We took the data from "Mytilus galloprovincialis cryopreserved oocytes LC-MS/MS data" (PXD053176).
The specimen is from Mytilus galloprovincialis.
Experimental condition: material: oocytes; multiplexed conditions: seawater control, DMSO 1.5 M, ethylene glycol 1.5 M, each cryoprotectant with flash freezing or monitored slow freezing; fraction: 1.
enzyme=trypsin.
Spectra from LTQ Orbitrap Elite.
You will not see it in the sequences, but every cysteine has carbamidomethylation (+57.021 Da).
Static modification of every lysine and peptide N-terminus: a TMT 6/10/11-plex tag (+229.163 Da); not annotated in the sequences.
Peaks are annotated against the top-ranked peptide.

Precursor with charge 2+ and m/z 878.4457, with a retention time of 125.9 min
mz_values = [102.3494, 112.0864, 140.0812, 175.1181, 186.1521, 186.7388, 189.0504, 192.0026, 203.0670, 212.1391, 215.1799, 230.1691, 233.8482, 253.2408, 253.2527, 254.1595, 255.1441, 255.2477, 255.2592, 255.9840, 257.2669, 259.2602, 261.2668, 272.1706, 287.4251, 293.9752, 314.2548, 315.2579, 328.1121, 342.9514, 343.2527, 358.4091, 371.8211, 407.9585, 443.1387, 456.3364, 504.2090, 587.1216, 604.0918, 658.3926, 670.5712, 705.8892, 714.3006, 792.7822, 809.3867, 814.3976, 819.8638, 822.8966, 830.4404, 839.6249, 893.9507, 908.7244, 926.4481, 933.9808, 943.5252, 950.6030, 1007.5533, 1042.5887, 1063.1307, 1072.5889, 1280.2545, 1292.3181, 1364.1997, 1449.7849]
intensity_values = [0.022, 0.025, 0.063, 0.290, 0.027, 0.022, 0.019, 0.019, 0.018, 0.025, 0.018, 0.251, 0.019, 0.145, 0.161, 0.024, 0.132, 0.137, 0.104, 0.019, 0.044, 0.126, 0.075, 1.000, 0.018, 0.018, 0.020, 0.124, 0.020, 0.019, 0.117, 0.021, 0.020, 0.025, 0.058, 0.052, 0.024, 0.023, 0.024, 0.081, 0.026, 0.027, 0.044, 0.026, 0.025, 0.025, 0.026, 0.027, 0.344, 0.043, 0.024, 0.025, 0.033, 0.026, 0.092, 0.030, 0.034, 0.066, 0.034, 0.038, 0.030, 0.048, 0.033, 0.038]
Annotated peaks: 175.1181 y(1), 272.1706 y(2), 714.3006 y(6), 926.4481 y(8), 343.2527 b(1), 456.3364 b(2), 658.3926 b(4), 830.4404 b(6), 943.5252 b(7), 1042.5887 b(8), 254.1595 y(2)-18, 255.1441 y(2)-17, 315.2579 a(1), 203.0670 int SN[+0.9840], 328.1121 int PDD, 443.1387 int PDDD, 112.0864 imm. R-17, 230.1691 intact tag
Top hit: ILSN[+0.9840]GDIVPDDDPR
Assignment confidence: 95%
PTMs: deamidation on N4; Share of listed intensity explained: 60%; Bond coverage: 8 of 13; From protein: DUF4605 domain-containing protein (MGAL_10B047480, A0A8B6HM00); Protein positions: 4-17; Precursor neutral mass: 1754.877 Da